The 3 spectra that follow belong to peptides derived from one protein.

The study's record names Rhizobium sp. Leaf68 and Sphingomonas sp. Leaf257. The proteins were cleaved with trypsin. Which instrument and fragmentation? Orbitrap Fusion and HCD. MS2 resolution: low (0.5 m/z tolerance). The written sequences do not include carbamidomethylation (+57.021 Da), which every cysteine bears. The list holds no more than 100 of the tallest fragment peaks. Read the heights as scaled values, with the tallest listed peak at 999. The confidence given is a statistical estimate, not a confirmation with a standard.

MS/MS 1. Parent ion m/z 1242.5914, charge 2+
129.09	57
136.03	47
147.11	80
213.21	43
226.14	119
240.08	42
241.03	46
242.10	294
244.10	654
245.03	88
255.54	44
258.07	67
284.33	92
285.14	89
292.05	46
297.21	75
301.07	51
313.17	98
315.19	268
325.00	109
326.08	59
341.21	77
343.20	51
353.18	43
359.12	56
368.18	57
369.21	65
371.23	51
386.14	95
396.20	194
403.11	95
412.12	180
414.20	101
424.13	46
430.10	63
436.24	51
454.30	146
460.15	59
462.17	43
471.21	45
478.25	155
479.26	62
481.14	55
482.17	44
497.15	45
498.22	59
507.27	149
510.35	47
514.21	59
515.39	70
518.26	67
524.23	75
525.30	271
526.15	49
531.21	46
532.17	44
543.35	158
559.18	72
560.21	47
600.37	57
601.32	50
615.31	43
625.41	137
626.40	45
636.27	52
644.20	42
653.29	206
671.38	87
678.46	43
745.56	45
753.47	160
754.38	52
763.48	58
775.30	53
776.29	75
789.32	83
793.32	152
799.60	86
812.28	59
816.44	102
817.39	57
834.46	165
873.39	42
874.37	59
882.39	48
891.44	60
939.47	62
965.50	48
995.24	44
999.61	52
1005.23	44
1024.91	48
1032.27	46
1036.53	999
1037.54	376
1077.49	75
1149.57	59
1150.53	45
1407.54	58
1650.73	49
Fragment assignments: 147.11 (y1 +K) | 244.10 (y2 +P) | 315.19 (y3 +A) | 478.25 (y4 +Y) | 625.41 (y5 +F) | 753.47 (y7 +GA) | 882.39 (y8 +E) | 939.47 (y9 +G) | 1036.53 (y10 +P) | 1149.57 (y11 +L) | 1650.73 (y15) | 242.10 (b3 +AGL) | 313.17 (b4 +A) | 414.20 (b5 +T) | 543.35 (b6 +E) | 671.38 (b7 +Q) | 834.46 (b8 +Y) | 891.44 (b9 +G) | 1077.49 (b10 +W) | 226.14 (y2-H2O) | 297.21 (y3-H2O) | 460.15 (y4-H2O) | 396.20 (b5-H2O) | 525.30 (b6-H2O) | 653.29 (b7-H2O) | 816.44 (b8-H2O) | 873.39 (b9-H2O) | 874.37 (b9-NH3) | 386.14 (a5) | 136.03 (imm Y) | 479.26 (y4+i) | 526.15 (b6-H2O+i) | 626.40 (y5+i) | 754.38 (y7+i) | 1037.54 (y10+i) | 1150.53 (y11+i)
Ranked matches:
  AGLATEQYGWEELPGEGAFYAPK (0.99)

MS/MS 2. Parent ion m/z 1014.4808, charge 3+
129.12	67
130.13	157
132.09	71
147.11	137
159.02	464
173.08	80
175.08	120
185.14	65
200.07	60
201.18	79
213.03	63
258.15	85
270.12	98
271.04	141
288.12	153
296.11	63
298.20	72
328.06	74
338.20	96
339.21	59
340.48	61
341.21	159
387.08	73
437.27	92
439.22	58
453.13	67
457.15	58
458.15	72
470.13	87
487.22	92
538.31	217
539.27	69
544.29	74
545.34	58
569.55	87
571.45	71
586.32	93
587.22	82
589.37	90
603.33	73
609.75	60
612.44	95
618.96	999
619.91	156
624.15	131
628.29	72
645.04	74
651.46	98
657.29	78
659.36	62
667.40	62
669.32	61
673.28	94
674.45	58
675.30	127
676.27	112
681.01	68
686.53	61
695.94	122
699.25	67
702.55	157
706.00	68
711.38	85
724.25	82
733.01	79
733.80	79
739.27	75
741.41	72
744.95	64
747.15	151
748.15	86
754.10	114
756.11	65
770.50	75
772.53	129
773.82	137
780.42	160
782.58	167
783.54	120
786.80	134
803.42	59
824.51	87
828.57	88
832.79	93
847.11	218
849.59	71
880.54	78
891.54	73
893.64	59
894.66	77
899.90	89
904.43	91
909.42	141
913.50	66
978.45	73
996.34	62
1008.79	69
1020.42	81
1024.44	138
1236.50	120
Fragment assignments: 175.08 (y1 +R) | 338.20 (y2 +Y) | 437.27 (y3 +V) | 538.31 (y4 +T) | 651.46 (y5 +L) | 780.42 (y6 +E) | 909.42 (y7 +E) | 1024.44 (y8 +D) | 1236.50 (y10 +PD) | 618.96 (y10^2) | 675.30 (y11^2 +L) | 904.43 (y15^2) | 288.12 (b2 +WT) | 487.22 (b4 +AQ) | 544.29 (b5 +G) | 673.28 (b6 +E) | 711.38 (b12^2) | 747.15 (b13^2 +A) | 782.58 (b14^2 +A) | 847.11 (b15^2 +E) | 270.12 (b2-H2O) | 341.21 (b3-H2O) | 470.13 (b4-NH3) | 773.82 (b14-NH3^2 or b14-H2O^2) | 159.02 (imm W) | 539.27 (y4+i)
Ranked matches:
  WTAQGESFKAEWAAELPDDEELTVYR (0.99)

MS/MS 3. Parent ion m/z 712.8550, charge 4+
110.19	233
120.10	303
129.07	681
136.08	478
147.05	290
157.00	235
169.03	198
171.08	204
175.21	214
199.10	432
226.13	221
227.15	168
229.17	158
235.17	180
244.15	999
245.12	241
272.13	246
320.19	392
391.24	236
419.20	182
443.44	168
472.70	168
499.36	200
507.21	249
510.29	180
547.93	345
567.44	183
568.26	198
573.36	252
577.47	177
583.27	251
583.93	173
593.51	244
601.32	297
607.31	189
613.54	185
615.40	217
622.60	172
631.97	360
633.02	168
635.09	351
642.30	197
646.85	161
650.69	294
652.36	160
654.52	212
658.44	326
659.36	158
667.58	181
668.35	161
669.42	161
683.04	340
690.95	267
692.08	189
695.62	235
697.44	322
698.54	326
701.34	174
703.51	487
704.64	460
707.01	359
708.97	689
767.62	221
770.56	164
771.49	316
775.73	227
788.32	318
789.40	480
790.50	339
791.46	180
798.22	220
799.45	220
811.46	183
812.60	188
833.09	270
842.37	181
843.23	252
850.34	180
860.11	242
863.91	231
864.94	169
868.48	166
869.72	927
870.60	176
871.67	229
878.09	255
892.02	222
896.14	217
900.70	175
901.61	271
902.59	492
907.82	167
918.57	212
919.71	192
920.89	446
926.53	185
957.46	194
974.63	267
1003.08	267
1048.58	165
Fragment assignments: 147.05 (y1 +K) | 244.15 (y2 +P) | 567.44 (y4 +WH) | 957.46 (y8) | 547.93 (y9^2 +H) | 974.63 (y16^2) | 788.32 (b7) | 1048.58 (b9 +LF) | 593.51 (b10^2 +H) | 842.37 (b14^2) | 878.09 (b15^2 +A) | 129.07 (y1-H2O) | 226.13 (y2-H2O) | 110.19 (imm H) | 120.10 (imm F)
Ranked matches:
  KLGNEMDLFHLQQEAHGSVFWHPK (0.99)

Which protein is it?
Threonine--tRNA ligase (thrS, A0ABU5LLU4, Sphingomonas sanguinis).

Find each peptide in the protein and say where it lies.
WTAQGESFKAEWAAELPDDEELTVYR (153-178), KLGNEMDLFHLQQEAHGSVFWHPK (256-279), AGLATEQYGWEELPGEGAFYAPK (471-493).

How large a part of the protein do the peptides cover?
Covered: 73 of 667 residues = 11%.